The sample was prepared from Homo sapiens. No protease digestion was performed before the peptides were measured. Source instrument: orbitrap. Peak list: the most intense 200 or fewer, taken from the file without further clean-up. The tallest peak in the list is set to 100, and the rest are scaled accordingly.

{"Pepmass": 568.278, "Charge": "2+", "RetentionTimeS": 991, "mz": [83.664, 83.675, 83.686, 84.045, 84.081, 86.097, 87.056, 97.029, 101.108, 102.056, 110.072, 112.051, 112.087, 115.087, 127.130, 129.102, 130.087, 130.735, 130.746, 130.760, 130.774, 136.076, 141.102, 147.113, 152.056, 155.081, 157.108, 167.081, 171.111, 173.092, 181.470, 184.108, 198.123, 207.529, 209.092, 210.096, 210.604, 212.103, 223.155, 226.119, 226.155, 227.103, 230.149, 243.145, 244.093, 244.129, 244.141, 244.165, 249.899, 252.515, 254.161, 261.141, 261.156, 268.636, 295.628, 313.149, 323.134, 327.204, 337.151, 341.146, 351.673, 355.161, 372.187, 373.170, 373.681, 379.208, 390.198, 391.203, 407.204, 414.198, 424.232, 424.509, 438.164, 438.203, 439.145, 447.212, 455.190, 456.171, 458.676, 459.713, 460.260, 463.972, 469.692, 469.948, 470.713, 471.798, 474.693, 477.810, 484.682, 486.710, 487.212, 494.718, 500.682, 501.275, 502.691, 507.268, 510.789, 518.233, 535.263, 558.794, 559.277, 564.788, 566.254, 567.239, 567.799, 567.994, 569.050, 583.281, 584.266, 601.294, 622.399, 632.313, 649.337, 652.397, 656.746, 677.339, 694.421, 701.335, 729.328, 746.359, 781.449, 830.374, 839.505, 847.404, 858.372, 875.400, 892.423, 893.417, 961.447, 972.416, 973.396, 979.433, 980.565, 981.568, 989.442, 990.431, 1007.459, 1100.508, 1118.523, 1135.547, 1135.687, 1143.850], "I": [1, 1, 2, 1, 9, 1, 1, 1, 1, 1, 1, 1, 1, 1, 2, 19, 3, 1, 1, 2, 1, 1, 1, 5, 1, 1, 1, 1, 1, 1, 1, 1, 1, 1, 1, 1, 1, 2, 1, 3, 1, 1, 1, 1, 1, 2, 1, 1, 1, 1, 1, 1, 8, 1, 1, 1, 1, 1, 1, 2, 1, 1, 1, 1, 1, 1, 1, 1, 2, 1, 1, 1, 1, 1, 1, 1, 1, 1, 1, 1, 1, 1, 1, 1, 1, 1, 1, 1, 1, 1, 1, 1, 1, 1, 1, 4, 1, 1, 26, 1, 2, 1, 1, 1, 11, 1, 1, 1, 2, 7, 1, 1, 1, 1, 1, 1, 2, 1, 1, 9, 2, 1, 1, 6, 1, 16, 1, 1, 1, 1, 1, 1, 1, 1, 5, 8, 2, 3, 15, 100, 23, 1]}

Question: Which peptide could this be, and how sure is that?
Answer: RSYQPNENK
Match confidence: very strong

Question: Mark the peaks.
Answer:
84.045	imm E-18
84.081	imm K-17
87.056	imm N
101.108	imm K
102.056	imm E
112.087	imm R-17
129.102	y1-18
130.087	y1-17
136.076	imm Y
147.113	y1
243.145	y2-18
244.129	y2-17
244.141	b2
261.156	y2
323.134	internal PNE-18
341.146	internal PNE
372.187	y3-18
373.170	y3-17
373.681	b6^2
379.208	a3
390.198	y3
391.203	y3 M+1
407.204	b3
438.203	b7^2
455.190	internal PNEN
486.710	b8-17^2
487.212	y4-17
507.268	a4
518.233	b4-17
535.263	b4
559.277	precursor-18^2
583.281	y5-18
584.266	y5-17
601.294	y5
632.313	b5
729.328	b6-17
746.359	b6
847.404	a7
858.372	b7-17
875.400	b7
892.423	y7
961.447	y8-18
972.416	b8-17
989.442	b8
1135.547	precursor